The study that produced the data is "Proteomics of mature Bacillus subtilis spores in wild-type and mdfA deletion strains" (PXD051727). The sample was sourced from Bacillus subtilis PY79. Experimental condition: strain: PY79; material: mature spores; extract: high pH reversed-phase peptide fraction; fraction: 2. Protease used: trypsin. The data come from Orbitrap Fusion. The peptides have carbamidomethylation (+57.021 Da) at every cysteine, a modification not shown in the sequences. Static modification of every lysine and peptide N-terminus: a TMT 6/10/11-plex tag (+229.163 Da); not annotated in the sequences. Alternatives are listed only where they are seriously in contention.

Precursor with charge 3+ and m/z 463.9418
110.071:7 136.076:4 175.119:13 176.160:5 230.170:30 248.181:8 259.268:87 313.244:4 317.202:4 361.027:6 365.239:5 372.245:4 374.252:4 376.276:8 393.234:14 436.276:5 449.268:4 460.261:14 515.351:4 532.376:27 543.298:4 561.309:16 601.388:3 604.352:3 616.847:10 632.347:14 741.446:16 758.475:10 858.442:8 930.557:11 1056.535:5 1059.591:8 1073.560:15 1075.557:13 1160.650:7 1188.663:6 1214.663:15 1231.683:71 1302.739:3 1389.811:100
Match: TETAPEKR - 99%
Mods: only the fixed ones | Elemental formula: C54[13C]8H106N14[15N]2O19 | Theoretical neutral mass: 1388.8029 Da | Matched intensity: 47% | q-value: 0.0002 | Protein match: Tyrosine--tRNA ligase 1 (tyrS1, P22326) | Location: 287-294 | Protein's organism: Bacillus subtilis | Precursor neutral mass: 1388.804 Da | Stretches of unproven order: P5-E6
What each peak is: y_1 175.12, y_2 532.38, y_4 758.48, y_6 930.56, y_7 1059.59, b_2 460.26, b_3 561.31, b_4 632.35, b_6 858.44, y_2-NH3 515.35, y_4-NH3 741.45, b_3-H2O 543.30, a_4 604.35, prec 1389.81, intact tag 230.17